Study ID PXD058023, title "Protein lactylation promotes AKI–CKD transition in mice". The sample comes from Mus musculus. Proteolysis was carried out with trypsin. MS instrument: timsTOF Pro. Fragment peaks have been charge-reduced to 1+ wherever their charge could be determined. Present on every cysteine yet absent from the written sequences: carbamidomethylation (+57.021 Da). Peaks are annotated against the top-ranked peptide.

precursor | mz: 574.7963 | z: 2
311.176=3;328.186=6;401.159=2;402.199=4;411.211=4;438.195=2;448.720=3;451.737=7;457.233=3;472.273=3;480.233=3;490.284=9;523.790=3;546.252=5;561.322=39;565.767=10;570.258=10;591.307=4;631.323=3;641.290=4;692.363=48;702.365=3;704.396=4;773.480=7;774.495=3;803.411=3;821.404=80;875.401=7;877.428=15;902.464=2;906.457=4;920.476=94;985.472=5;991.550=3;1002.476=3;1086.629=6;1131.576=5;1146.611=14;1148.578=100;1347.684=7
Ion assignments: 490.28 [y3], 561.32 [y4], 692.36 [y5], 821.40 [y6], 411.21 [y6++], 920.48 [y7], 328.19 [b3], 457.23 [b4], 1002.48 [b8], 472.27 [y3-H2O], 402.20 [y6-H2O++], 902.46 [y7-H2O], 451.74 [y7-H2O++], 570.26 [b5-H2O], 641.29 [b6-H2O], 1148.58 [precursor]
Plausible peptides:
- EVVEMAEK[hydroxyisobutyryl]K - very likely
Elemental formula: C49H85N11O18S; Calculated mass: 1147.5795 Da; Bonds covered: 6 of 8; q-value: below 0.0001; Organism: Mus musculus; Measured neutral mass: 1147.578 Da